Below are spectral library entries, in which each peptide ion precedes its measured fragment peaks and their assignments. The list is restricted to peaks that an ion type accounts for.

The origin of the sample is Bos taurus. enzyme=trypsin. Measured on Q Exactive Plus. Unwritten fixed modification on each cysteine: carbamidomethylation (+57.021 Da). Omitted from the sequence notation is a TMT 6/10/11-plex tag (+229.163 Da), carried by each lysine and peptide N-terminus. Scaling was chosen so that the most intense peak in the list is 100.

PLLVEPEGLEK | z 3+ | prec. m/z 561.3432
• 102.055;18.7 [immonium E]
• 199.107;20.3 [internal EP-CO]
• 227.102;19.0 [internal EP]
• 230.170;100.0 [tag ion]
• 284.123;14.5 [internal PEG]
• 376.275;75.3 [y1]
• 412.311;5.9 [a2]
• 440.306;32.3 [b2]
• 451.258;8.6 [y6²⁺]
• 505.318;39.0 [y2]
• 553.391;57.3 [b3]
• 618.394;9.0 [y3]
• 652.459;31.3 [b4]
• 675.427;30.2 [y4]
• 781.501;33.3 [b5]
Chance of being right: 0.99

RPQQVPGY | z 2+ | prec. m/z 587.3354
• 101.071;12.0 [immonium Q]
• 136.076;34.9 [immonium Y]
• 230.170;100.0 [tag ion]
• 336.154;94.7 [y3]
• 354.176;18.7 [internal PQQ]
• 370.223;91.7 [b4²⁺]
• 386.270;30.0 [b1]
• 419.757;28.0 [b5²⁺]
• 496.794;14.4 [b7²⁺]
• 594.352;20.6 [b3-NH3]
• 611.380;12.1 [b3]
• 711.447;27.8 [a4]
• 722.412;35.8 [b4-NH3]
• 739.443;41.6 [b4]
• 810.512;91.6 [a5]
• 838.508;24.9 [b5]
Chance of being right: 0.98